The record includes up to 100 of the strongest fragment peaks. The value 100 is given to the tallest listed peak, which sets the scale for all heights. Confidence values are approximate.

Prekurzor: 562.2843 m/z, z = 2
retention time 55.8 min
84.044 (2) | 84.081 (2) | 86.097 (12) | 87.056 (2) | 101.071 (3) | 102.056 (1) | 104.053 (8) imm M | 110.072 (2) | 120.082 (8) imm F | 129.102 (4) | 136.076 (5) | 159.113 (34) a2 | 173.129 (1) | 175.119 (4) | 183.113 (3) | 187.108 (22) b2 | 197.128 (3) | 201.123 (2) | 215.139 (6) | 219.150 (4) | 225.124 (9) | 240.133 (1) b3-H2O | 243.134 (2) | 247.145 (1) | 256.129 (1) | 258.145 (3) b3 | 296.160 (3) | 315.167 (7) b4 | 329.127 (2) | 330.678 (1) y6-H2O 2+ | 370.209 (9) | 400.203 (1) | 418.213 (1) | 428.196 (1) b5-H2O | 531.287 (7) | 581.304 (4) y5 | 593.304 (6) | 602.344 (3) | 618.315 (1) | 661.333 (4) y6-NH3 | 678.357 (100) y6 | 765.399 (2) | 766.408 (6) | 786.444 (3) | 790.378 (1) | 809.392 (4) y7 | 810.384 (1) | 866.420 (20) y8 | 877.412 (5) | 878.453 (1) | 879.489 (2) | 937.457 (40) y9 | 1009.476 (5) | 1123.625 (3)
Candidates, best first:
1) SVAGMPATSRF, 98%
Molecular formula: C48H78N14O15S
Mass error: +4.3 ppm
Bonds covered: 5 of 10
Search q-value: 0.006
Organism: Homo sapiens

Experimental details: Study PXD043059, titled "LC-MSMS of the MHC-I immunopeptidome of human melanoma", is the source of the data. Origin (species): Homo sapiens. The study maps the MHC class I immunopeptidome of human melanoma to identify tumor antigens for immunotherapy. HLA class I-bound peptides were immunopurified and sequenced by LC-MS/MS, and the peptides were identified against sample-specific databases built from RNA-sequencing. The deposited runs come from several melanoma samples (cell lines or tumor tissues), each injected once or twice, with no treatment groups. Sample details: extract: MHC class I immunoprecipitated peptides. These are peptides measured without any protease digest. What were the spectra measured on? orbitrap.